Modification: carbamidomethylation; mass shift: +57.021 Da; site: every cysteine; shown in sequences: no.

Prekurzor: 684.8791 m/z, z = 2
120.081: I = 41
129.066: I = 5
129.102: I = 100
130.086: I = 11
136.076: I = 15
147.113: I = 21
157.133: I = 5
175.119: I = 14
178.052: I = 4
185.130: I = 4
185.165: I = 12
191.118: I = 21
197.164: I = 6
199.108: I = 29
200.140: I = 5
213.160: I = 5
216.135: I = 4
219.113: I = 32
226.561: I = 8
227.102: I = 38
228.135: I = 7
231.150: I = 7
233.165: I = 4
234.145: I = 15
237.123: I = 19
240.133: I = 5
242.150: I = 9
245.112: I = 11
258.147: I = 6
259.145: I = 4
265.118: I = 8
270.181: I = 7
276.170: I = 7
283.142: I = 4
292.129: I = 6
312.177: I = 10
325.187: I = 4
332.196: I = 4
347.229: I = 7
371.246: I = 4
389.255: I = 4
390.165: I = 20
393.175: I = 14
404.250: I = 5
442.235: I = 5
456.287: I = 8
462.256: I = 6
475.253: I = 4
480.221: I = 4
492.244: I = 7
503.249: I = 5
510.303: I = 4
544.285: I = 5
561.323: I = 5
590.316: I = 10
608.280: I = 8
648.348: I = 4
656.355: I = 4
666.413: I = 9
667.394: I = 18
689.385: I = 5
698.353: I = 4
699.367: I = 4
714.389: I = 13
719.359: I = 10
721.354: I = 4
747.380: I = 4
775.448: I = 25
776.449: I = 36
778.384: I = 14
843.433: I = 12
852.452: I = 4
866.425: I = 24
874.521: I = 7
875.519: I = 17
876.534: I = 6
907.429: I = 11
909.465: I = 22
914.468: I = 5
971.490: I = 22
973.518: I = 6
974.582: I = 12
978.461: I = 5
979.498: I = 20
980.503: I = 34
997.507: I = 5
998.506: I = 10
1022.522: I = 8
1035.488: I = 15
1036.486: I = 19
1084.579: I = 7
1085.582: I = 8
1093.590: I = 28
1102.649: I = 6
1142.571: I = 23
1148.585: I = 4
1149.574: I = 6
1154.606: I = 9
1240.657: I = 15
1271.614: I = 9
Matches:
* KFLAGYQVDLSK (very strong)
Monoisotopic mass: 1367.7449 Da; Error: -0.9 ppm; Intensity explained: 32%; Bonds covered: 11 of 11; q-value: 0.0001; Observed mass: 1367.744 Da
Ions assigned:
| m/z | ion |
|---|---|
| 129.102 | y1-H2O |
| 120.081 | immonium F |
| 980.503 | y9 |
| 1093.590 | y10 |
| 909.465 | y8 |
| 147.113 | y1 |
| 136.076 | immonium Y |
| 1240.657 | y11 |
| 234.145 | y2 |
| 130.086 | y1-NH3 |
| 242.150 | internal LAG |
| 1022.522 | b9 |
| 347.229 | y3 |
| 276.170 | b2 |
| 292.129 | internal AGY |
| 462.256 | y4 |
| 561.323 | y5 |
| 689.385 | y6 |
| 852.452 | y7 |
| 389.255 | b3 |
| 371.246 | b3-H2O |
| 259.145 | b2-NH3 |
| 216.135 | y2-H2O |
| 332.196 | internal FLA |

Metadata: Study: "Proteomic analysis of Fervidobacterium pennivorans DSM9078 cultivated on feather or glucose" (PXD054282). The sample was sourced from Fervidobacterium pennivorans DSM 9078. Peptides were produced with trypsin as the protease. Instrument for these spectra: Orbitrap Exploris 480.